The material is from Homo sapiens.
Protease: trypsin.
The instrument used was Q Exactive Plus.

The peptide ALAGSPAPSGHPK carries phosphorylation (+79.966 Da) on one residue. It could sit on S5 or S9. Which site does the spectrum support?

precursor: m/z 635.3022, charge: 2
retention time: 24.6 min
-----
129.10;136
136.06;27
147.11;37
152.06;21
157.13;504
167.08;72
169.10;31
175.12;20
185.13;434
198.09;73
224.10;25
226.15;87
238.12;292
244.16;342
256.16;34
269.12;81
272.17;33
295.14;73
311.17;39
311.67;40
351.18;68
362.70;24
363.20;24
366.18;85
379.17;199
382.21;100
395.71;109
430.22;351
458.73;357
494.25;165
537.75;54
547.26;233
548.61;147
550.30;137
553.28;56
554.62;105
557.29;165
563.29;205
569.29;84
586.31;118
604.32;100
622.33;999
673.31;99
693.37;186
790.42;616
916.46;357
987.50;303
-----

The peptide is ALAGS[+79.9663]PAPSGHPK; the site is S5. Supporting ion data: y6 at 622.33, y7 at 693.37 and y8 at 790.42. Fit: S5, not S9.

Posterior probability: 0.99
Peak labels: y1-H2O (129.10), y1 (147.11), a2 (157.13), PA internal (169.10), b2 (185.13), y2-H2O (226.15), y2 (244.16), b3 (256.16), y6^2+ (311.67), PSGH internal (379.17), b5-H3PO4 (382.21), y8^2+ (395.71), y9-H3PO4^2+ (430.22), y10-H3PO4^2+ (458.73), y11-H3PO4^2+ (494.25), PAPSGH internal (547.26), b7-H3PO4 (550.30), precursor-H3PO4^2+ (586.31), y6-H2O (604.32), y6 (622.33), y7 (693.37), y8 (790.42), y10-H3PO4 (916.46), y11-H3PO4 (987.50)